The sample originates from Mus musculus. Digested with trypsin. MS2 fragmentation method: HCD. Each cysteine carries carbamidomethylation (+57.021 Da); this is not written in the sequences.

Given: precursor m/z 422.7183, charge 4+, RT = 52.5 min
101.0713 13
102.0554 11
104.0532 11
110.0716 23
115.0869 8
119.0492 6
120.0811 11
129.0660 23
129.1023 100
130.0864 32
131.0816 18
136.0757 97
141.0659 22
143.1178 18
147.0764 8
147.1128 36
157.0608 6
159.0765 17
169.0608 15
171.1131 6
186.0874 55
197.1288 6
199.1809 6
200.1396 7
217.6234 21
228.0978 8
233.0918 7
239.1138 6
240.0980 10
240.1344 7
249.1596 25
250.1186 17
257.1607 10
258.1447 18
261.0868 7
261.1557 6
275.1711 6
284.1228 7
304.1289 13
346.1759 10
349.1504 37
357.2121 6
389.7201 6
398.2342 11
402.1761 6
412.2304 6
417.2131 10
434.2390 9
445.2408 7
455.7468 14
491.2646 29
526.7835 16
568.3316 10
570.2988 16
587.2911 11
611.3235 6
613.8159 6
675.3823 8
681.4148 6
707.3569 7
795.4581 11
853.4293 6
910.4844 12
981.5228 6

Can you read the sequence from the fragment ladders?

Precursor m/z 422.7183, charge 4+, neutral mass 1686.844 Da.

y fragments, read from the C-terminus, starting with one water and one proton (19.018):
y1 147.1128: +128.0950 = K
y2 275.1711: +128.0583 = Q
y3 412.2304: +137.0593 = H
y4 568.3316: +156.1012 = R
y5 681.4148: +113.0832 = L/I
y6 795.4581: +114.0433 = N
y7 910.4844: +115.0263 = D
y8 981.5228: +71.0384 = A
The gap from the last y ion to the whole peptide (MH+) is 706.33, which corresponds to an unresolved gap

b series, read from the N-terminus, beginning at a proton (1.007):
b2 186.0874: +185.0801 = a gap that fits A + N, or G + Q (order open)
b3 349.1504: +163.0630 = Y

Joining the ladders at b 349.1504 and y 981.5228: 358.19 = an unresolved gap

Putting the steps together: {185.0801}Y{358.19}ADNLRHQK. This is not a full sequence. Each L may be isoleucine.

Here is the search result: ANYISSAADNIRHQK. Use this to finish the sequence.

185.0801: AN, 185.080 by calculation
358.19: ISSA, 358.185 by calculation
Its calculated mass is 1686.844 Da, and the precursor gives 1686.844.

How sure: near certain, 99%
Marked peaks: 101.0713 (imm(Q)); 110.0716 (imm(H)); 129.1023 (y1-H2O); 130.0864 (y1-NH3); 131.0816 (internal SA-CO); 136.0757 (imm(Y)); 141.0659 (internal SA-H2O); 147.1128 (y1); 159.0765 (internal SA); 169.0608 (b2-NH3); 186.0874 (b2); 257.1607 (y2-H2O); 258.1447 (y2-NH3); 275.1711 (y2); 349.1504 (b3); 389.7201 (y6-NH3 2+); 398.2342 (y6 2+); 412.2304 (y3); 455.7468 (y7 2+); 491.2646 (y8 2+); 526.7835 (y9 2+); 568.3316 (y4); 570.2988 (y10 2+); 613.8159 (y11 2+); 681.4148 (y5); 795.4581 (y6); 910.4844 (y7); 981.5228 (y8)